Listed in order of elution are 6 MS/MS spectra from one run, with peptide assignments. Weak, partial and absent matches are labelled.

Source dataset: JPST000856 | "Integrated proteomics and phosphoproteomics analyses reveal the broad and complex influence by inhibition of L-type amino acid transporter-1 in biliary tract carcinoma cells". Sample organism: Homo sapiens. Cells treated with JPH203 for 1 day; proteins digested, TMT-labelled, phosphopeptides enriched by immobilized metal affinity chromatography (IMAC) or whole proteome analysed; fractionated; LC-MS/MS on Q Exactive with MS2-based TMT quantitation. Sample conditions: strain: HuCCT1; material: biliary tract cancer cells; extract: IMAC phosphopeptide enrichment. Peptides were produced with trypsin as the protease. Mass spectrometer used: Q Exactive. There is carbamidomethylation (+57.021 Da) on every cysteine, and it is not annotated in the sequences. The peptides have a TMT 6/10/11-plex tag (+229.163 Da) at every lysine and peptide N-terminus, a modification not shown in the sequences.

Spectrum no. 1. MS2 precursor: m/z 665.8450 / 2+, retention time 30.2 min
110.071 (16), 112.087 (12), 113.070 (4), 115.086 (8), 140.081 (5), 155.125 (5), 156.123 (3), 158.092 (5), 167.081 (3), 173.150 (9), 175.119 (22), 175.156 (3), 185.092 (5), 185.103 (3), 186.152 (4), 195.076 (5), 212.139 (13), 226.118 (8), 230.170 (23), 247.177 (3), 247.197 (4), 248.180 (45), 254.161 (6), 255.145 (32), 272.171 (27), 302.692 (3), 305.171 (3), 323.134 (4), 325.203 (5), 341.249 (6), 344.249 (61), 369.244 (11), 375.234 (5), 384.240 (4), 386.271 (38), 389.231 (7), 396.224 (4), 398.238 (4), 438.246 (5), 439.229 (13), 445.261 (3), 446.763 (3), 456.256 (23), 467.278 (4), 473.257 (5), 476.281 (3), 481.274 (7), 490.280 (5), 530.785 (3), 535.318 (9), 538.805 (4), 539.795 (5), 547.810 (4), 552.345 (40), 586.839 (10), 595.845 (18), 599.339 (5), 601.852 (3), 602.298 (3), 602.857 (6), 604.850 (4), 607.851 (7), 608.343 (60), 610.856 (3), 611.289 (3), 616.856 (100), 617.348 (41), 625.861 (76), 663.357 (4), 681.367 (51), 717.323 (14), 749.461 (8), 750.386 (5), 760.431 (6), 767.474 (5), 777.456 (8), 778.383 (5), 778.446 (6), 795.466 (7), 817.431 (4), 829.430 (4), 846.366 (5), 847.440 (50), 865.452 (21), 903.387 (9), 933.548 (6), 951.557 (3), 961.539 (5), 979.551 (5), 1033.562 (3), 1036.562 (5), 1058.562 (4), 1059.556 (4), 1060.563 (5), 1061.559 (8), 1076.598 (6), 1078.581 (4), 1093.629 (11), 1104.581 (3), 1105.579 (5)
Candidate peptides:
* RPS[Phospho]PQPSPR, confident
What each peak is:
| m/z | ion |
|---|---|
| 112.09 | immonium R-NH3 |
| 158.09 | y1-NH3 |
| 175.12 | y1 |
| 230.17 | cleaved tag |
| 254.16 | y2-H2O |
| 255.15 | y2-NH3 |
| 272.17 | y2 |
| 325.20 | b4-H3PO4++ |
| 386.27 | b1 |
| 389.23 | b5-H3PO4++ |
| 438.25 | y4-H2O |
| 439.23 | y4-NH3 |
| 456.26 | y4 |
| 481.27 | b7-H3PO4++ |
| 552.35 | b3-H3PO4 |
| 616.86 | precursor-H3PO4++ |
| 663.36 | y6-H2O |
| 681.37 | y6 |
| 750.39 | y7-H3PO4 |
| 777.46 | b5-H3PO4 |
| 847.44 | y8-H3PO4 |
| 961.54 | b7-H3PO4 |

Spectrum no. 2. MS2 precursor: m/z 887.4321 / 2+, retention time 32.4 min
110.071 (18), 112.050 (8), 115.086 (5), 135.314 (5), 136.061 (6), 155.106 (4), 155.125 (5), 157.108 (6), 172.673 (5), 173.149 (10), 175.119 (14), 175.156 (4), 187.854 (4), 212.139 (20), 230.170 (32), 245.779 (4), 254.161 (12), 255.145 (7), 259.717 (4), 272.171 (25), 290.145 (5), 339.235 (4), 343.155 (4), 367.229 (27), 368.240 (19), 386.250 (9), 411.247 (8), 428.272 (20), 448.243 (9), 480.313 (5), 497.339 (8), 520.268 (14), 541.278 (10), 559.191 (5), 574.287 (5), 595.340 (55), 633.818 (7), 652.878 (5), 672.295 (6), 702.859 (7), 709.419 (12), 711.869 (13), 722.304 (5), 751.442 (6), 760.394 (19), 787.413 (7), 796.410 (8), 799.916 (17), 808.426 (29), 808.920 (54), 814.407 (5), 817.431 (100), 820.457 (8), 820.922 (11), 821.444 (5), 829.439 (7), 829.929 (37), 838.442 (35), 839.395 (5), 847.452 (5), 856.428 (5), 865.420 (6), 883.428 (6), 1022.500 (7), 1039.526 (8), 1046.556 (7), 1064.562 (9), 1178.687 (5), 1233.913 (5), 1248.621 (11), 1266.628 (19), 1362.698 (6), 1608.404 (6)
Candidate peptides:
* HLDRS[Phospho]PESDRPR, probable
* HLDRSPES[Phospho]DRPR, unlikely
What each peak is, assuming the first:
| m/z | ion |
|---|---|
| 110.07 | immonium H |
| 157.11 | y1-H2O |
| 175.12 | y1 |
| 230.17 | cleaved tag |
| 254.16 | y2-H2O |
| 255.15 | y2-NH3 |
| 272.17 | y2 |
| 339.24 | a1 |
| 367.23 | b1 |
| 411.25 | y3-NH3 |
| 428.27 | y3 |
| 480.31 | b2 |
| 541.28 | y9-H3PO4++ |
| 595.34 | b3 |
| 702.86 | b10-H3PO4++ |
| 751.44 | b4 |
| 820.46 | b5-H3PO4 |
| 838.44 | precursor-H3PO4++ |
| 839.40 | y7-NH3 |
| 856.43 | y7 |
| 1046.56 | b7-H3PO4 |
| 1248.62 | b9-H3PO4 |

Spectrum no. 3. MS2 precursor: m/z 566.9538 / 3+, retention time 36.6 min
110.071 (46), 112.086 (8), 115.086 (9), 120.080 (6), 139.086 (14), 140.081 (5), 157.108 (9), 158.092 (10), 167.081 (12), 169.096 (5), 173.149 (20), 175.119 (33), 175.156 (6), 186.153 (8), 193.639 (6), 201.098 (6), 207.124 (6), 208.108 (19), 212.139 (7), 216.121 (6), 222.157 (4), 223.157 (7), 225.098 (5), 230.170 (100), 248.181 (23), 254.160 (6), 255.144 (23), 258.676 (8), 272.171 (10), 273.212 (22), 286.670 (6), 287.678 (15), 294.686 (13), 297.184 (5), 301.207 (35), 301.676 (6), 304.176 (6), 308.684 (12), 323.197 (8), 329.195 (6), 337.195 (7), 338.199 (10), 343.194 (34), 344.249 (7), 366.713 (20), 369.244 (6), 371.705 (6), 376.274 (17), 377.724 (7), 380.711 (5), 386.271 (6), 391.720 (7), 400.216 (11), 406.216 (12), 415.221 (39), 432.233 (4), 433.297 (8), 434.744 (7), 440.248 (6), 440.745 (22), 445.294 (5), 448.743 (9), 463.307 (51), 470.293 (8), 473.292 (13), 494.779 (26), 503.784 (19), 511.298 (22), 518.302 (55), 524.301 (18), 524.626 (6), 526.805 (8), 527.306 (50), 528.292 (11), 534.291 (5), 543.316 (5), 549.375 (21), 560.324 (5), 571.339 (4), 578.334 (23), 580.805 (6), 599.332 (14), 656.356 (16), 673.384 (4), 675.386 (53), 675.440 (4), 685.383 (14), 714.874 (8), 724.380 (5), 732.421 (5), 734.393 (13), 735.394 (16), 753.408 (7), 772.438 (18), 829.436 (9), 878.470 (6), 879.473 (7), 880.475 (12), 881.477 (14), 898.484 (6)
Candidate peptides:
* RTEGSS[Phospho]PPDSK, likely
* RTEGS[Phospho]SPPDSK, unlikely
What each peak is, assuming the first:
| m/z | ion |
|---|---|
| 112.09 | immonium R-NH3 |
| 193.64 | b1++ |
| 230.17 | cleaved tag |
| 308.68 | b3++ |
| 329.20 | y4-H2O++ |
| 337.20 | b4++ |
| 338.20 | y4++ |
| 371.71 | b5-H2O++ |
| 376.27 | y1 |
| 380.71 | b5++ |
| 386.27 | b1 |
| 415.22 | b6-H3PO4++ |
| 445.29 | y2-H2O |
| 463.31 | y2 |
| 470.29 | b2-NH3 |
| 534.29 | precursor-H3PO4+++ |
| 560.32 | y3-H2O |
| 578.33 | y3 |
| 599.33 | b3-NH3 |
| 656.36 | b4-NH3 |
| 673.38 | b4 |
| 675.39 | y4 |
| 772.44 | y5 |
| 829.44 | b6-H3PO4 |

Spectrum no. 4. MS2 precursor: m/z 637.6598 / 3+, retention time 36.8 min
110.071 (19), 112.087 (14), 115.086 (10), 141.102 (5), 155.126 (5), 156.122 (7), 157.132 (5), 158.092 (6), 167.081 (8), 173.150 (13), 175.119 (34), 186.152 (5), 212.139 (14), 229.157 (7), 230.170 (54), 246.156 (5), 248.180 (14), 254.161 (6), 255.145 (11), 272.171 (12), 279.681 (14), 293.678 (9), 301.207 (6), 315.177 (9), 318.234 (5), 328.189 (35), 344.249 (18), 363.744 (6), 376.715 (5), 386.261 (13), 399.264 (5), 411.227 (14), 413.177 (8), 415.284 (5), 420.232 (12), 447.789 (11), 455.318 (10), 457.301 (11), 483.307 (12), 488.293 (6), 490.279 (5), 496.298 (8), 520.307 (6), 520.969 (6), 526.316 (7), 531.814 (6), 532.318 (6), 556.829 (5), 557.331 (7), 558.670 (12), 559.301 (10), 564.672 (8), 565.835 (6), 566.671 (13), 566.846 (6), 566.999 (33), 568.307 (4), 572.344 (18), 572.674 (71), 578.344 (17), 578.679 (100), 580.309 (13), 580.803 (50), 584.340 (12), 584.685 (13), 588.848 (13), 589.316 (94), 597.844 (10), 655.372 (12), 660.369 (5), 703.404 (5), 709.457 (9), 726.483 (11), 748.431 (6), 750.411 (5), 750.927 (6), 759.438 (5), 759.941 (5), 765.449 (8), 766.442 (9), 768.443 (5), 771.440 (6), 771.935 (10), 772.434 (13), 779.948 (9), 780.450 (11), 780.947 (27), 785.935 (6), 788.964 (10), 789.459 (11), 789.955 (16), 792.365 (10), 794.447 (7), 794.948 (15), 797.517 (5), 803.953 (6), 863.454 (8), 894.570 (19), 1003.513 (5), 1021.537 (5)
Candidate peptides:
* ARES[Phospho]ENTIAAREVR, likely
* ARESENT[Phospho]IAAREVR, unlikely
What each peak is, assuming the first:
| m/z | ion |
|---|---|
| 112.09 | immonium R-NH3 |
| 158.09 | y1-NH3 |
| 175.12 | y1 |
| 229.16 | b2++ |
| 230.17 | cleaved tag |
| 293.68 | b3++ |
| 301.21 | b1 |
| 328.19 | b4-H3PO4++ |
| 655.37 | b4-H3PO4 |

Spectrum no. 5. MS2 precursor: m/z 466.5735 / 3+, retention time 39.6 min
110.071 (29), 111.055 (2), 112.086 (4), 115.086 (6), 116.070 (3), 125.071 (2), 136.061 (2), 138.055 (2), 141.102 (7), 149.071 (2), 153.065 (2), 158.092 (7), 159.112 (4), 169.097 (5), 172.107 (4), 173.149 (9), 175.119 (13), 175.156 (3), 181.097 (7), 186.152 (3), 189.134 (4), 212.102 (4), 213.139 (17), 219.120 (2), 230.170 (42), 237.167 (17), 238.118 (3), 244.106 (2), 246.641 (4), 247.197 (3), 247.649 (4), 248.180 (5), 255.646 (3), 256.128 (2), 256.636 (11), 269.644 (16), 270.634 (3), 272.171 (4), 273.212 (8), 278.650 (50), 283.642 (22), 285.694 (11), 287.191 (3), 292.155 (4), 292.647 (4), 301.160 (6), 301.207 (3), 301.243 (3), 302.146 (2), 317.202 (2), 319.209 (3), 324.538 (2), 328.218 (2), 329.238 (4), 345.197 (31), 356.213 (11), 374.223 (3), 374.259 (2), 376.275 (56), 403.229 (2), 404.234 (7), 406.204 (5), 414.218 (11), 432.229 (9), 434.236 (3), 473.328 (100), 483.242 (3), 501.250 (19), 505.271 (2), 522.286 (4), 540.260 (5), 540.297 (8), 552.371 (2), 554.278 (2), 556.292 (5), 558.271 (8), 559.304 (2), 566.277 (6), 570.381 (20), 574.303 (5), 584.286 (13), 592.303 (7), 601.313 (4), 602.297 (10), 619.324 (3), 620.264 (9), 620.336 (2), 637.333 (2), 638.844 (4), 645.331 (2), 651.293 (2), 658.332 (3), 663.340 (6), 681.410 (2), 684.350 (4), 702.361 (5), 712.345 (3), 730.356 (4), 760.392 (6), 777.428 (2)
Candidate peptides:
* DSS[Phospho]TQPPK, likely
* DSST[Phospho]QPPK, unlikely
What each peak is, assuming the first:
| m/z | ion |
|---|---|
| 230.17 | cleaved tag |
| 237.17 | y2++ |
| 285.69 | y3++ |
| 317.20 | a1 |
| 345.20 | b1 |
| 376.28 | y1 |
| 404.23 | a2 |
| 414.22 | b2-H2O |
| 432.23 | b2 |
| 473.33 | y2 |
| 501.25 | b3-H3PO4 |
| 552.37 | y3-H2O |
| 570.38 | y3 |
| 602.30 | b4-H3PO4 |
| 681.41 | y4-NH3 |
| 730.36 | b5-H3PO4 |

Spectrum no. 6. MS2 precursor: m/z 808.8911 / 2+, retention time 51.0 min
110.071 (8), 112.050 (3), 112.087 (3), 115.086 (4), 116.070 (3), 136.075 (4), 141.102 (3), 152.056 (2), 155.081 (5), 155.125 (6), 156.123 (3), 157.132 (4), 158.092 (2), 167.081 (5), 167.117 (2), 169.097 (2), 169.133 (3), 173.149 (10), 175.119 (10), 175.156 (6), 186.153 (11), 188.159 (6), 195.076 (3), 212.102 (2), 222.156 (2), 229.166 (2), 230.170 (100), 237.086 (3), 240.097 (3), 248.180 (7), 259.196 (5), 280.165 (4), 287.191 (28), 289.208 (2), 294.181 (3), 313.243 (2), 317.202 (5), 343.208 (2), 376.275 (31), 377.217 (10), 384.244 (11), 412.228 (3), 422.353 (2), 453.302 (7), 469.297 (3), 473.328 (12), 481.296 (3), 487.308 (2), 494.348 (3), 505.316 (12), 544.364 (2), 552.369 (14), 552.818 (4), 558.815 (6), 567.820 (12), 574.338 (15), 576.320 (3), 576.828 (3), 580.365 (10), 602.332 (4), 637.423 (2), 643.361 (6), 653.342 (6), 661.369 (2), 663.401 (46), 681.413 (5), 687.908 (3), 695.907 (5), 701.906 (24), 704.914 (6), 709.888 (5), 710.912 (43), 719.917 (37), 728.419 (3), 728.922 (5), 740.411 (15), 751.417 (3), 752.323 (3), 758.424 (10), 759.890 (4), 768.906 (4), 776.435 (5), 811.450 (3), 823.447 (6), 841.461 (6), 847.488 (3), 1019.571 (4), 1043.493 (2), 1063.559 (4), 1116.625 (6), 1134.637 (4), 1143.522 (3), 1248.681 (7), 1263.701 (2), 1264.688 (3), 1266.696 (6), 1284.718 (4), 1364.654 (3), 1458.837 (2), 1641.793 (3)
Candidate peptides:
* GPPVT[Phospho]PSS[Phospho]EK, confident
What each peak is:
| m/z | ion |
|---|---|
| 230.17 | cleaved tag |
| 259.20 | a1 |
| 287.19 | b1 |
| 294.18 | int. PPV |
| 376.28 | y1 |
| 384.24 | b2 |
| 453.30 | a3 |
| 481.30 | b3 |
| 487.31 | y2-H2O |
| 505.32 | y2 |
| 552.37 | a4 |
| 574.34 | y3-H3PO4 |
| 580.37 | b4 |
| 661.37 | y4-H3PO4 |
| 663.40 | b5-H3PO4 |
| 758.42 | y5-H3PO4 |
| 847.49 | b7-H3PO4 |
| 1143.52 | b9-H3PO4 |